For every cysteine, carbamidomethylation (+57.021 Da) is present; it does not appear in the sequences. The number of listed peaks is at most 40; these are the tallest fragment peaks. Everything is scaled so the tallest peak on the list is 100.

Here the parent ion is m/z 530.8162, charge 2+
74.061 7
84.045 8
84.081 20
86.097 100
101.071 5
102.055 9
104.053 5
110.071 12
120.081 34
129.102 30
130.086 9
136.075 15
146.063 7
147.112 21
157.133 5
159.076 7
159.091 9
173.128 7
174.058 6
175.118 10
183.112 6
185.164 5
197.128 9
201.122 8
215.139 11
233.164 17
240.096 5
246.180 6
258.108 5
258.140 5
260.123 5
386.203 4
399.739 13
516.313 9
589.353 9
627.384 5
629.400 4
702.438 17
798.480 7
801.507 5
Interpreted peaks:
* 147.11 = y1 +K
* 589.35 = y5
* 702.44 = y6 +L
* 801.51 = y7 +V
* 159.08 = b2 +TG
* 260.12 = b3 +T
* 129.10 = y1-H2O
* 130.09 = y1-NH3
* 258.14 = y2-H2O
* 74.06 = a1
* 84.05 = immonium E-H2O
* 84.08 = immonium K-NH3
* 86.10 = immonium L/I
* 102.06 = immonium E
Putative IDs: {"TGTVLSILEK": "firm, 99%"}
Theoretical neutral mass: 1059.6176 Da
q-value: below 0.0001
From protein: RNB domain-containing protein (100122391, A0A7M7HER5)
Organism: Nasonia vitripennis
Neutral mass: 1059.618 Da

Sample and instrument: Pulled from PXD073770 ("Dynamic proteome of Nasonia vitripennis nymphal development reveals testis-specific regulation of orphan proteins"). The sample material stems from Nasonia vitripennis. The peptides result from digestion with trypsin. Spectrometer: Q Exactive HF.